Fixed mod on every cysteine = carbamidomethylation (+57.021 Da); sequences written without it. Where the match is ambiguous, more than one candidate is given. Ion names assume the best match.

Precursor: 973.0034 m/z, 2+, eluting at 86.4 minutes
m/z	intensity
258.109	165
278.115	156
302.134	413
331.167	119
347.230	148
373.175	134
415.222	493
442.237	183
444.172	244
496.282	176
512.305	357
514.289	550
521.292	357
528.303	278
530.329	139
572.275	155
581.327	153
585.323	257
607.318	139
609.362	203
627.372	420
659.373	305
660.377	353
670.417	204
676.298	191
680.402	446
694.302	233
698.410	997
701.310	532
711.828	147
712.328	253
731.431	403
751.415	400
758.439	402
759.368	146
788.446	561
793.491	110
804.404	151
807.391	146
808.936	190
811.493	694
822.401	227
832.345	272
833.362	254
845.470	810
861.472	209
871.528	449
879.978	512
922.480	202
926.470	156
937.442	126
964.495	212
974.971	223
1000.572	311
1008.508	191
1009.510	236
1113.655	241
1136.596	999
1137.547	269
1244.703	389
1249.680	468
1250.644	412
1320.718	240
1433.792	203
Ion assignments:
| m/z | ion |
|---|---|
| 530.329 | y4+ |
| 659.373 | y5+ |
| 758.439 | y6+ |
| 871.528 | y7+ |
| 1000.572 | y8+ |
| 1113.655 | y9+ |
| 1244.703 | y10+ |
| 751.415 | y12++ |
| 808.936 | y13++ |
| 879.978 | y15++ |
| 258.109 | b3+ |
| 444.172 | b5+ |
| 572.275 | b6+ |
| 701.310 | b7+ |
| 832.345 | b8+ |
| 964.495 | prec-NH3++ |
| 373.175 | internal DKE |
Best candidate: ADAADKEMLELVELELR
Match probability: 99%
Mods: none
Calculated monoisotopic mass: 1943.9874 Da
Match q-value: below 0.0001
Observed mass: 1943.992 Da

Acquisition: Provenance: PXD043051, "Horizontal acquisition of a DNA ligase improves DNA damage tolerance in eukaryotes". Species sampled: Adineta vaga. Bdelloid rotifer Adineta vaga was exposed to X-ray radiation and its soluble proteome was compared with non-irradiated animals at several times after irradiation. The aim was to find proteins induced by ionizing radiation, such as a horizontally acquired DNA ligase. Conditions of this sample: material: whole animal soluble protein extract. Digest: trypsin. Data acquired on timsTOF Pro.